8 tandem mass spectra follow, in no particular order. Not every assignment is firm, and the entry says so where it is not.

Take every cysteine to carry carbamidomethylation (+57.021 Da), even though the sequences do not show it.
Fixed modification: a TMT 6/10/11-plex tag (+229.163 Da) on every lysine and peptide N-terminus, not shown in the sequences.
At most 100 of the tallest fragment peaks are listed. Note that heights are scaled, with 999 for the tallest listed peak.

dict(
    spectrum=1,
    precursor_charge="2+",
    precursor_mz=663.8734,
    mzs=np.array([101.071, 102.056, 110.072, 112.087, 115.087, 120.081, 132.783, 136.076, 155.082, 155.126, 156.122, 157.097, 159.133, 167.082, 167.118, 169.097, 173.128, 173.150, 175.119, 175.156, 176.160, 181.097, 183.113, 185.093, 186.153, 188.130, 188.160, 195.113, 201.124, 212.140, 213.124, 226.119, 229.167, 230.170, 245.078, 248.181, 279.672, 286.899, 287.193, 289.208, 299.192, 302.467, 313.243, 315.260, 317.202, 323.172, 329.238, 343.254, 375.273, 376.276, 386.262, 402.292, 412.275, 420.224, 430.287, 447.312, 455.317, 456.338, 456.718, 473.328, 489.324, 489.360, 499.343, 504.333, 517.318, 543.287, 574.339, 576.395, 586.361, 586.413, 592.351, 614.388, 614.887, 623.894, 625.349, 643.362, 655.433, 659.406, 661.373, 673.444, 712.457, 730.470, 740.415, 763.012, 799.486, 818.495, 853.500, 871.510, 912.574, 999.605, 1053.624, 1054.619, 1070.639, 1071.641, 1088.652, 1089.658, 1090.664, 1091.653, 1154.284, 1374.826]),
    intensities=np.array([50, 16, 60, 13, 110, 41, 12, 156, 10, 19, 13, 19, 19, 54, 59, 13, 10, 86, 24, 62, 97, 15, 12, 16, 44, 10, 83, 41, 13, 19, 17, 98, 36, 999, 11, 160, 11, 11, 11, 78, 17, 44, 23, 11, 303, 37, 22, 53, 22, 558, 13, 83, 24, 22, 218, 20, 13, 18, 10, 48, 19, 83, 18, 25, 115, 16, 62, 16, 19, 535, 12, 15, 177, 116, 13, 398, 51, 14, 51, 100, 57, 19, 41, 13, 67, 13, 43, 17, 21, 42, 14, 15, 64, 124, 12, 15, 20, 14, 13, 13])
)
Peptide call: SLSGS[Phospho]PLK, probability 0.99
Calculated mass: 1325.7362 Da | Intensity explained: 59% | Bond coverage: 7 of 7 | Residues the ladder does not order: none
Peaks accounted for:
| m/z | ion |
|---|---|
| 173.128 | internal-LS-CO |
| 183.113 | internal-LS-H2O |
| 201.124 | internal-LS |
| 230.170 | tag ion |
| 289.208 | a1 |
| 317.202 | b1 |
| 376.276 | y1 |
| 402.292 | a2 |
| 412.275 | b2-H2O |
| 430.287 | b2 |
| 489.324 | a3 |
| 489.360 | y2 |
| 517.318 | b3 |
| 574.339 | b4 |
| 586.413 | y3 |
| 614.887 | precursor-H3PO4++ |
| 643.362 | b5-H3PO4 |
| 655.433 | y4-H3PO4 |
| 712.457 | y5-H3PO4 |
| 740.415 | b6-H3PO4 |
| 799.486 | y6-H3PO4 |
| 853.500 | b7-H3PO4 |
| 912.574 | y7-H3PO4 |

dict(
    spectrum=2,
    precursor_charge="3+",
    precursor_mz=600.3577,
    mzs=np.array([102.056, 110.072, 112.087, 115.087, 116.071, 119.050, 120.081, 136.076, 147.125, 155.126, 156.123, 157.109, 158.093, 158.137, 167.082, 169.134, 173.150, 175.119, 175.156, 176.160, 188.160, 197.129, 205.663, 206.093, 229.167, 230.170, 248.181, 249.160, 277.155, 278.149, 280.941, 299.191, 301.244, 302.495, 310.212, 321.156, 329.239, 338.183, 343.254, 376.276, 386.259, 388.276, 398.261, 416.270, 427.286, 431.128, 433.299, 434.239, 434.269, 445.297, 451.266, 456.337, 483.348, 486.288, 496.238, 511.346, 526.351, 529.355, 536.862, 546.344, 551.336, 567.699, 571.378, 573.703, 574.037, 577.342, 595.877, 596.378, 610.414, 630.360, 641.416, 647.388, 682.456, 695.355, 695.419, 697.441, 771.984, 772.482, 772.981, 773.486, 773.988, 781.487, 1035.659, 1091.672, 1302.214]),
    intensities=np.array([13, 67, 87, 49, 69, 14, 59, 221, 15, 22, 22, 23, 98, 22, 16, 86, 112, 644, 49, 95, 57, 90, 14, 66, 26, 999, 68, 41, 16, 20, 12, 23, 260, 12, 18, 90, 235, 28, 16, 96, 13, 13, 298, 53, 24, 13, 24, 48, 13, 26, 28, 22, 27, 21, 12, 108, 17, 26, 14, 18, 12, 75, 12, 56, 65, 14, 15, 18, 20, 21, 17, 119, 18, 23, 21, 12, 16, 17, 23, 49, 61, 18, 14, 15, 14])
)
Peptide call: VS[Phospho]IVSKPVLYR, probability 0.99
Calculated mass: 1798.0524 Da | Intensity explained: 69% | Bond coverage: 8 of 10 | Residues the ladder does not order: S5-K6, P7-V8
Peaks accounted for:
| m/z | ion |
|---|---|
| 112.087 | Imm-R-NH3 |
| 136.076 | Imm-Y |
| 157.109 | y1-H2O |
| 158.093 | y1-NH3 |
| 169.134 | internal-PV-CO |
| 175.119 | y1 |
| 197.129 | internal-PV |
| 230.170 | tag ion |
| 249.160 | internal-LY-CO |
| 277.155 | internal-LY |
| 301.244 | a1 |
| 310.212 | internal-PVL |
| 321.156 | y2-NH3 |
| 329.239 | b1 |
| 338.183 | y2 |
| 398.261 | b2-H3PO4 |
| 427.286 | internal-SK-H2O |
| 434.239 | y3-NH3 |
| 445.297 | internal-SK |
| 451.266 | y3 |
| 496.238 | b2 |
| 511.346 | b3-H3PO4 |
| 546.344 | y7++ |
| 567.699 | precursor-H3PO4+++ |
| 595.877 | y8++ |
| 596.378 | y8++ isotope |
| 610.414 | b4-H3PO4 |
| 630.360 | y5-NH3 |
| 641.416 | internal-VSKP |
| 647.388 | y5 |
| 682.456 | b9-H3PO4++ |
| 697.441 | b5-H3PO4 |
| 1091.672 | y7 |

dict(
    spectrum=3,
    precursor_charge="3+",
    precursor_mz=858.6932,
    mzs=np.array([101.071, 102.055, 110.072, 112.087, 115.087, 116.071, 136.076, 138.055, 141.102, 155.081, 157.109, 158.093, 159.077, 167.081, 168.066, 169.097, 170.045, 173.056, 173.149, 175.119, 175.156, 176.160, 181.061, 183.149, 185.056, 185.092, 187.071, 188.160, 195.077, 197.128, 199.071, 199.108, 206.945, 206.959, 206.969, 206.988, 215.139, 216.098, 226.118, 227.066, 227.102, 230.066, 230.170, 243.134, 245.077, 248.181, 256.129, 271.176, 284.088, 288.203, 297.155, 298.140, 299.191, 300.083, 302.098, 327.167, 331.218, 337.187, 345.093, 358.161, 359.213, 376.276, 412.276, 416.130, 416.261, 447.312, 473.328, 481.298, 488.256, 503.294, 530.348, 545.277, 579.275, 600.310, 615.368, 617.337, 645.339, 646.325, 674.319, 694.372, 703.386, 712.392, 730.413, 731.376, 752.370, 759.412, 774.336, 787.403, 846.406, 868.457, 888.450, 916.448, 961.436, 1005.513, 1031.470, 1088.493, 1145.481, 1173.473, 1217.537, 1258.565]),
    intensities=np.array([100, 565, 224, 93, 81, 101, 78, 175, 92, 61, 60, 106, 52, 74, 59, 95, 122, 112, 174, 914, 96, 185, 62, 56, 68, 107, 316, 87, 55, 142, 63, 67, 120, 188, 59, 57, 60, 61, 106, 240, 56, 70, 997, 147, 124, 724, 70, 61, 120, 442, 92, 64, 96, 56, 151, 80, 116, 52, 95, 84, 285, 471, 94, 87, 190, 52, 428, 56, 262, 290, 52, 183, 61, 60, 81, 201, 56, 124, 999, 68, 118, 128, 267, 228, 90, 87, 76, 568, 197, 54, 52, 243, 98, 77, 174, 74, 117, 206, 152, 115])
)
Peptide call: EEGELEDGEIS[Phospho]DDDNNSQIR picked at isotope +1, probability 0.99
Calculated mass: 2572.0653 Da | Intensity explained: 52% | Bond coverage: 17 of 19 | Residues the ladder does not order: I10-D12
Peaks accounted for:
| m/z | ion |
|---|---|
| 101.071 | Imm-Q |
| 102.055 | Imm-E |
| 112.087 | Imm-R-NH3 |
| 157.109 | y1-H2O |
| 158.093 | y1-NH3 |
| 175.119 | y1 |
| 230.170 | tag ion |
| 271.176 | y2-NH3 |
| 284.088 | internal-EDG-H2O |
| 288.203 | y2 |
| 302.098 | internal-EDG |
| 331.218 | a1 |
| 358.161 | internal-LED |
| 359.213 | b1 |
| 416.261 | y3 |
| 488.256 | b2 |
| 503.294 | y4 |
| 545.277 | b3 |
| 600.310 | y5-NH3 |
| 617.337 | y5 |
| 646.325 | a4 |
| 674.319 | b4 |
| 731.376 | y6 |
| 759.412 | a5 |
| 787.403 | b5 |
| 846.406 | y7 |
| 888.450 | a6 |
| 916.448 | b6 |
| 961.436 | y8 |
| 1031.470 | b7 |
| 1088.493 | b8 |
| 1145.481 | y10-H3PO4 |
| 1217.537 | b9 |
| 1258.565 | y11-H3PO4 |

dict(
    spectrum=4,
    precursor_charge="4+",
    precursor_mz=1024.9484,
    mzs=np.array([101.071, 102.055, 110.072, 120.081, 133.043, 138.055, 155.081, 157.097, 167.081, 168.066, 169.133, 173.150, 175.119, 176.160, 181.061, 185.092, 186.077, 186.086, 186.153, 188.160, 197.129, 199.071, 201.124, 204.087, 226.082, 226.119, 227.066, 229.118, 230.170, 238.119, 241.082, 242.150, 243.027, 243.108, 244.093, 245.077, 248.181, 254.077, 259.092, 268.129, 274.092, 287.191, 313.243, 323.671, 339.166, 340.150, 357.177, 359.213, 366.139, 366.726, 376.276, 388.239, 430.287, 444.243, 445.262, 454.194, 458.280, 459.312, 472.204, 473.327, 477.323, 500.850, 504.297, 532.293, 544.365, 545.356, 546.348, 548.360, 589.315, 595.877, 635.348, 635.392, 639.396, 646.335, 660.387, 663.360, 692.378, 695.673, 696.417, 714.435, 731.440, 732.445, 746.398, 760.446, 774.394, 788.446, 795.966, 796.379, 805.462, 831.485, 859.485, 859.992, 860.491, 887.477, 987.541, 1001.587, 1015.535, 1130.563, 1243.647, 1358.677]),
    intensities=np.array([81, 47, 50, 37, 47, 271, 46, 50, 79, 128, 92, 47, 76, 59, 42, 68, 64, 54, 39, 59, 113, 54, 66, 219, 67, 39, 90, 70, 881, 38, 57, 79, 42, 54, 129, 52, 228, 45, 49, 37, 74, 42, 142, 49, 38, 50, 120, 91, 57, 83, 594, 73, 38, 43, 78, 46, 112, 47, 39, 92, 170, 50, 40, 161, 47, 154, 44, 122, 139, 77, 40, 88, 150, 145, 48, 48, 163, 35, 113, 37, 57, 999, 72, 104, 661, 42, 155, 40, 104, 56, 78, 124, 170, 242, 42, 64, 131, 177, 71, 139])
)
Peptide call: GTGSGGQLQDLDCS[Phospho]S[Phospho]S[Phospho]DDEGAAQNSTKPSATK, probability 0.99
Calculated mass: 4095.7627 Da | Intensity explained: 68% | Bond coverage: 25 of 31 | Residues the ladder does not order: C13-E19
Peaks accounted for:
| m/z | ion |
|---|---|
| 101.071 | Imm-Q |
| 102.055 | Imm-E |
| 133.043 | Imm-C(cam) |
| 157.097 | internal-PS-CO |
| 167.081 | internal-PS-H2O |
| 185.092 | internal-PS |
| 186.086 | internal-GQ |
| 201.124 | internal-DL-CO |
| 227.066 | internal-DE-H2O |
| 229.118 | internal-DL |
| 230.170 | tag ion |
| 242.150 | internal-QL |
| 243.108 | internal-QN |
| 244.093 | internal-QD |
| 245.077 | internal-DE |
| 287.191 | b1 |
| 357.177 | internal-LQD |
| 366.726 | y5++ |
| 376.276 | y1 |
| 388.239 | b2 |
| 445.262 | b3 |
| 459.312 | y2-H2O |
| 472.204 | internal-QDLD |
| 477.323 | y2 |
| 504.297 | a4 |
| 532.293 | b4 |
| 545.356 | y6++ |
| 546.348 | internal-STK |
| 548.360 | y3 |
| 589.315 | b5 |
| 595.877 | y7++ |
| 635.392 | y4 |
| 639.396 | y8++ |
| 646.335 | b6 |
| 660.387 | internal-NSTK |
| 696.417 | y9++ |
| 714.435 | y5-H2O |
| 732.445 | y5 |
| 746.398 | a7 |
| 760.446 | y10++ |
| 774.394 | b7 |
| 795.966 | y11++ |
| 831.485 | y12++ |
| 859.485 | a8 |
| 859.992 | y13++ |
| 860.491 | y13++ isotope |
| 887.477 | b8 |
| 987.541 | a9 |
| 1015.535 | b9 |
| 1130.563 | b10 |
| 1243.647 | b11 |
| 1358.677 | b12 |

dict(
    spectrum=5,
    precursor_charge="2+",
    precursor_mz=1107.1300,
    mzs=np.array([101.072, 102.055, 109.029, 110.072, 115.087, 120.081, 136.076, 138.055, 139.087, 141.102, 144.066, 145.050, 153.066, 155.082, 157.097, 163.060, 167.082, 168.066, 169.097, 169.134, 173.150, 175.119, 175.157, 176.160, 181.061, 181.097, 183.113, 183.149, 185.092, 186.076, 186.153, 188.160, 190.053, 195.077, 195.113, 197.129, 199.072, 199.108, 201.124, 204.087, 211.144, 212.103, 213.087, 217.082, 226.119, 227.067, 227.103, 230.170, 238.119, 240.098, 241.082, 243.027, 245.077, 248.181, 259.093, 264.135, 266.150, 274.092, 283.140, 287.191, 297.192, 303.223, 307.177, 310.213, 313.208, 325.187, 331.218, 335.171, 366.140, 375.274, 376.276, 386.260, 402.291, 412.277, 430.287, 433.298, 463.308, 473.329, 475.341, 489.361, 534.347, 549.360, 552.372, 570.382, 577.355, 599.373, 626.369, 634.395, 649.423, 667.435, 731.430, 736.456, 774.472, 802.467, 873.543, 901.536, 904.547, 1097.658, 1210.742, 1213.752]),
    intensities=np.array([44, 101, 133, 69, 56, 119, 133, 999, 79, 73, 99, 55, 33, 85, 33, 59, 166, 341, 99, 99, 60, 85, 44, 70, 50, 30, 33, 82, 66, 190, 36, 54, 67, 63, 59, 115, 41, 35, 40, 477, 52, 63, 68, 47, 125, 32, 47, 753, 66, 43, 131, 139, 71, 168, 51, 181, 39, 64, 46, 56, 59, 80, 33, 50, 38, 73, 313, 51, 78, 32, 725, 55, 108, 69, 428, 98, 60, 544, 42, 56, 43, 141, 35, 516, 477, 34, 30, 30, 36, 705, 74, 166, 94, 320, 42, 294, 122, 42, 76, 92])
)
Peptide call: TVFPGAVPVLPAS[Phospho]PPPK picked at isotope +1, probability 0.99
Calculated mass: 2211.2474 Da | Intensity explained: 55% | Bond coverage: 12 of 16 | Residues the ladder does not order: P4-G5, P8-V9, P11-S13
Peaks accounted for:
| m/z | ion |
|---|---|
| 120.081 | Imm-F |
| 141.102 | internal-PA-CO |
| 155.082 | internal-PG |
| 169.097 | internal-PA |
| 169.134 | internal-VP-CO |
| 183.149 | internal-LP-CO |
| 195.113 | internal-PP |
| 197.129 | internal-VP |
| 211.144 | internal-LP |
| 226.119 | internal-PGA |
| 230.170 | tag ion |
| 303.223 | a1 |
| 310.213 | internal-PVL |
| 325.187 | internal-PGAV |
| 331.218 | b1 |
| 376.276 | y1 |
| 402.291 | a2 |
| 412.277 | b2-H2O |
| 430.287 | b2 |
| 473.329 | y2 |
| 549.360 | a3 |
| 552.372 | y3-H2O |
| 570.382 | y3 |
| 577.355 | b3 |
| 649.423 | y4-H2O |
| 667.435 | y4 |
| 731.430 | b5 |
| 736.456 | y5-H3PO4 |
| 774.472 | a6 |
| 802.467 | b6 |
| 873.543 | a7 |
| 901.536 | b7 |
| 904.547 | y7-H3PO4 |
| 1097.658 | b9 |
| 1210.742 | b10 |
| 1213.752 | y10-H3PO4 |

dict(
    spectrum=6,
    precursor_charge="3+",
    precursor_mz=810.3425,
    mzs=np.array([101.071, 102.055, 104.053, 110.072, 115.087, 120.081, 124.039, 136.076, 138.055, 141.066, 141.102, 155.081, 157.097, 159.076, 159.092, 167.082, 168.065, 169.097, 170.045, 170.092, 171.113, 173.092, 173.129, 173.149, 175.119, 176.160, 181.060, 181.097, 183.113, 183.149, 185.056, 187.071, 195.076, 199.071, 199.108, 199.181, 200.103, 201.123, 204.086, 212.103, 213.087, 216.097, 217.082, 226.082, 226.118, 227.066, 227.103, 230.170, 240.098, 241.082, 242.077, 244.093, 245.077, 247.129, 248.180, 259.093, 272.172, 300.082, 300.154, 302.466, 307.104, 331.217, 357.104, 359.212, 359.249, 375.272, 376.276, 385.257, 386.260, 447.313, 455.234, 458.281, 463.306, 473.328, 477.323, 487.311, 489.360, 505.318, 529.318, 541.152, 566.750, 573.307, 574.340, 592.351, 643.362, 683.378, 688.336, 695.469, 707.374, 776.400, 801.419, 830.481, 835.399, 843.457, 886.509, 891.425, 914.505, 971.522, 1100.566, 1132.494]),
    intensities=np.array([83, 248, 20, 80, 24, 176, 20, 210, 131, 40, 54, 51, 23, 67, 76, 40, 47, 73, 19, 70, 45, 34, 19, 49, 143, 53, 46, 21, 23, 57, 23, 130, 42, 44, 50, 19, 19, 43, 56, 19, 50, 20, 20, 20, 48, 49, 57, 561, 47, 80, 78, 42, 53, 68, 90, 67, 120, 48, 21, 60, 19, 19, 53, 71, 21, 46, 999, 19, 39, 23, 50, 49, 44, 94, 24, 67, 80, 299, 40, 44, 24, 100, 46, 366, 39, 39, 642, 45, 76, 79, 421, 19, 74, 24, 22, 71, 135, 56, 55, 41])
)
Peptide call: unknown

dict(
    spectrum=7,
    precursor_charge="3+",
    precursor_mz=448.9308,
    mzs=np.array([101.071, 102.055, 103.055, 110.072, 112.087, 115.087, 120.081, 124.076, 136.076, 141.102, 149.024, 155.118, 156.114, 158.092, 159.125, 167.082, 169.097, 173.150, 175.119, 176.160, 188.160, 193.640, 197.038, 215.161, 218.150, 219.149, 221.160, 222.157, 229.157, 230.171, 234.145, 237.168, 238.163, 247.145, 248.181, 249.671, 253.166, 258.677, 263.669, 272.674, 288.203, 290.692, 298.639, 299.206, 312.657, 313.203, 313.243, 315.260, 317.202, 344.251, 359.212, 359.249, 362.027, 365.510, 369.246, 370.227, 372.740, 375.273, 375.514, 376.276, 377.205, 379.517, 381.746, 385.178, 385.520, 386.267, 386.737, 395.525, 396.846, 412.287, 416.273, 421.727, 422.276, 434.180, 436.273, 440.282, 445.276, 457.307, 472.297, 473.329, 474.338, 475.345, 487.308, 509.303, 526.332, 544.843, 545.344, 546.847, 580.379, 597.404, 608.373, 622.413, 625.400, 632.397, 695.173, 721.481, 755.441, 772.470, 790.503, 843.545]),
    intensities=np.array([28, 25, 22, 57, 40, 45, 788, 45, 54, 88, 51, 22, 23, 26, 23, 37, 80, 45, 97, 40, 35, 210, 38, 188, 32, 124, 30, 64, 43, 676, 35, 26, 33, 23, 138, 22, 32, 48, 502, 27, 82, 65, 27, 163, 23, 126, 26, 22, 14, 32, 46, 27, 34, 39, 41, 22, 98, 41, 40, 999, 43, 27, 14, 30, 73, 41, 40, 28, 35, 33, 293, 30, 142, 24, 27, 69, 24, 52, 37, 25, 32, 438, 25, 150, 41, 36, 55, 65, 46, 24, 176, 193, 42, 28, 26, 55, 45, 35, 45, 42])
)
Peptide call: RAS[Phospho]VFVK, probability 0.99
Calculated mass: 1343.7732 Da | Intensity explained: 57% | Bond coverage: 6 of 6 | Residues the ladder does not order: none
Peaks accounted for:
| m/z | ion |
|---|---|
| 112.087 | Imm-R-NH3 |
| 120.081 | Imm-F |
| 193.640 | b1++ |
| 219.149 | internal-VF-CO |
| 229.157 | b2++ |
| 230.171 | tag ion |
| 247.145 | internal-VF |
| 263.669 | b3-H3PO4++ |
| 312.657 | b3++ |
| 313.203 | b4-H3PO4++ |
| 359.249 | y1-NH3 |
| 376.276 | y1 |
| 386.267 | b1 |
| 386.737 | b5-H3PO4++ |
| 416.273 | precursor-H3PO4+++ |
| 436.273 | b6-H3PO4++ |
| 440.282 | b2-NH3 |
| 457.307 | b2 |
| 475.345 | y2 |
| 526.332 | b3-H3PO4 |
| 622.413 | y3 |
| 625.400 | b4-H3PO4 |
| 721.481 | y4 |
| 772.470 | b5-H3PO4 |
| 790.503 | y5-H3PO4 |

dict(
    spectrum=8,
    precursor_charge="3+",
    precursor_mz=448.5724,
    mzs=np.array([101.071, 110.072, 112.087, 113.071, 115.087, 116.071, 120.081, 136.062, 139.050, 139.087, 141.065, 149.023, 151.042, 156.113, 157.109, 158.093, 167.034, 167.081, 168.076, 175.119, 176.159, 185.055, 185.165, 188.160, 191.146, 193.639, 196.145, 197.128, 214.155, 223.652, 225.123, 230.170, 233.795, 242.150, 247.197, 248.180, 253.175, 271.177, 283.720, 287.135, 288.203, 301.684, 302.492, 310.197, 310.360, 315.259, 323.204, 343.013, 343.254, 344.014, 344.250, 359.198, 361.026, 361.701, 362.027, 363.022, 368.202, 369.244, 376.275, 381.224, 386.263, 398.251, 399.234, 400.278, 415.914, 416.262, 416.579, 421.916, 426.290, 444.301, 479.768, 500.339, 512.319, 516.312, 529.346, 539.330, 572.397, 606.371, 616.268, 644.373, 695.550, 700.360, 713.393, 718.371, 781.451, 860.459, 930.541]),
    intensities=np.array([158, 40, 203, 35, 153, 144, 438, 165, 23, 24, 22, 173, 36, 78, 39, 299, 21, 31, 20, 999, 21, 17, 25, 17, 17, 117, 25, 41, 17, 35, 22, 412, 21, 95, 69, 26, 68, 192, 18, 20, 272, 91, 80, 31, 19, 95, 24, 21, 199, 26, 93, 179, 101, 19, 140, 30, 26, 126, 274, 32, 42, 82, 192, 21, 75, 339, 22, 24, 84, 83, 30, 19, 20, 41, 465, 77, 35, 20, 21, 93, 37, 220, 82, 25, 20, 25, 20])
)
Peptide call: RFS[Phospho]DIQIR, probability 0.99
Calculated mass: 1342.6961 Da | Intensity explained: 59% | Bond coverage: 6 of 7 | Residues the ladder does not order: F2-S3
Peaks accounted for:
| m/z | ion |
|---|---|
| 101.071 | Imm-Q |
| 112.087 | Imm-R-NH3 |
| 120.081 | Imm-F |
| 157.109 | y1-H2O |
| 158.093 | y1-NH3 |
| 175.119 | y1 |
| 193.639 | b1++ |
| 214.155 | internal-IQ-CO |
| 230.170 | tag ion |
| 242.150 | internal-IQ |
| 271.177 | y2-NH3 |
| 288.203 | y2 |
| 301.684 | b3-H3PO4++ |
| 359.198 | b4-H3PO4++ |
| 398.251 | y3-H2O |
| 399.234 | y3-NH3 |
| 415.914 | precursor-H3PO4+++ |
| 416.262 | y3 |
| 479.768 | b6-H3PO4++ |
| 512.319 | y4-NH3 |
| 516.312 | b2-NH3 |
| 529.346 | y4 |
| 644.373 | y5 |
| 713.393 | y6-H3PO4 |
| 860.459 | y7-H3PO4 |

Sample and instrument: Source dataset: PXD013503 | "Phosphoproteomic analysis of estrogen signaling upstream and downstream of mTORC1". Sample source (organism): Homo sapiens. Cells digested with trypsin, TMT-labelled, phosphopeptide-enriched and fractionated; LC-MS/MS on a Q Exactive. The instrument was Q Exactive.